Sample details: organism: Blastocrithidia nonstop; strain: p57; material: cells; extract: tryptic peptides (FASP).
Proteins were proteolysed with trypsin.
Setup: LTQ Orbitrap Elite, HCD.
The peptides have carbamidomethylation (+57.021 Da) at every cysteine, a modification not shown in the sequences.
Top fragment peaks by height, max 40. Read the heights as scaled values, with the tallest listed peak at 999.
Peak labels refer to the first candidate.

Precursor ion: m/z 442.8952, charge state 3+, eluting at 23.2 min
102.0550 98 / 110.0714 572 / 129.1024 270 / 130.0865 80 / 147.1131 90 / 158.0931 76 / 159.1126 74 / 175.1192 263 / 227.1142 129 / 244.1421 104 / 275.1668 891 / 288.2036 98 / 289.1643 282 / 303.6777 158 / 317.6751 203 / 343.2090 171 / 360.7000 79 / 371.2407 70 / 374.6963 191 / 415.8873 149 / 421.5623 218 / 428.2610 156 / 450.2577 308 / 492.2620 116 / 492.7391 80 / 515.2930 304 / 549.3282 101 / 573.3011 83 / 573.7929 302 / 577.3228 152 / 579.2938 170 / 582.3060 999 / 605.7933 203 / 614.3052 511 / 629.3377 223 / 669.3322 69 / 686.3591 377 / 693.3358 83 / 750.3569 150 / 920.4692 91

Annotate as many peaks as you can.
110.0714 = H immonium, 158.0931 = y1-NH3, 159.1126 = a2, 175.1192 = y1, 288.2036 = y2, 289.1643 = b5 2+, 317.6751 = b6 2+, 343.2090 = b3, 371.2407 = y3-CH4SO, 374.6963 = b7 2+, 421.5623 = precursor-CH4SO 3+, 428.2610 = y4-CH4SO, 492.2620 = y4, 492.7391 = y9 2+, 515.2930 = y5-CH4SO, 549.3282 = a5, 577.3228 = b5, 579.2938 = y5, 582.3060 = y11-CH4SO 2+, 605.7933 = y11-NH3 2+, 614.3052 = y11 2+, 629.3377 = y6-CH4SO, 686.3591 = y7-CH4SO, 693.3358 = y6, 750.3569 = y7, 920.4692 = y9-CH4SO

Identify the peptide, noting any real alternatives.
VSRPHGNSGM[Oxidation]LR (99%)